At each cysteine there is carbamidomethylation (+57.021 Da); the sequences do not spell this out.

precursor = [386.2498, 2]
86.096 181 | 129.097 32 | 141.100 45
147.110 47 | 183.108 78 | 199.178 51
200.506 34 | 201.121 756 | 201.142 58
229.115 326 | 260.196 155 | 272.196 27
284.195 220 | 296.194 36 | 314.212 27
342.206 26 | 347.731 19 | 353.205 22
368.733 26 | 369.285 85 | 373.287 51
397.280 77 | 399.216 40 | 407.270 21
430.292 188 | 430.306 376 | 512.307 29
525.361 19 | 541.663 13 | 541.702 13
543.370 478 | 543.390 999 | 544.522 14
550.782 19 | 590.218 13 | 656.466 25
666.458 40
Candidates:
* DLLGIIK	85%
* DLLGLLK	10%
Leucine and isoleucine cannot be told apart here.
Error: -6.7 ppm; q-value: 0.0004
Assigned peaks (first sequence): 147.110 [y1], 260.196 [y2], 373.287 [y3], 430.306 [y4], 543.390 [y5], 272.196 [y5^2], 656.466 [y6], 229.115 [b2], 342.206 [b3], 512.307 [b5], 201.121 [a2], 314.212 [a3], 284.195 [LLG internal], 397.280 [LLGI internal], 86.096 [Imm-L/I]

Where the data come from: The sample derives from Homo sapiens. Proteins were proteolysed with trypsin. For these measurements the instrument was TripleTOF 5600.